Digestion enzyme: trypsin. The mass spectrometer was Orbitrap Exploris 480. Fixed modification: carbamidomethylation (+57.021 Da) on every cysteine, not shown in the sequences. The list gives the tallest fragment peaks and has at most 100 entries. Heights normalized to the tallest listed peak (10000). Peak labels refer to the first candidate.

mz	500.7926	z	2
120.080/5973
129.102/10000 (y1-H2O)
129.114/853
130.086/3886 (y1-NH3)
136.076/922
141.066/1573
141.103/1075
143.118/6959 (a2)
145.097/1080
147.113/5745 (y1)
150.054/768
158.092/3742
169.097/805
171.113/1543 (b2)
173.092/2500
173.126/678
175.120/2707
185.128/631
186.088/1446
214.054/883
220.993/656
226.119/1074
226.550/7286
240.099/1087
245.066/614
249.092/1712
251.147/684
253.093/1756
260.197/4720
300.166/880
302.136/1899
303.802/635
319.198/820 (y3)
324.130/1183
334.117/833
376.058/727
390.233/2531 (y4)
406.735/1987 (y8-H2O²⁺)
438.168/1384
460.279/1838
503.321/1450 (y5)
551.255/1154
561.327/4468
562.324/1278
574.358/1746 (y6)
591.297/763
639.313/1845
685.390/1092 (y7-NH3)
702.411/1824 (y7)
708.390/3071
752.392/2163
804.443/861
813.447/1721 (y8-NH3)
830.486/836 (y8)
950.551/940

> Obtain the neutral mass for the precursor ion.
Subtract 1.00728 from the m/z and multiply the result by 2: 999.571 Da.

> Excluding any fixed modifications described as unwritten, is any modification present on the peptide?
No, none to report.

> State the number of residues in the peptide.
A total of 10 residues.

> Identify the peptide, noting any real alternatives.
GLQQAIATAK - 0.99
Likely co-fragmented peptide: NADHLNKFTAELK/3 at m/z 500.93, with b2 186.088; y2 260.197; y4 460.279; b5 551.255; y5 561.327; y6 708.390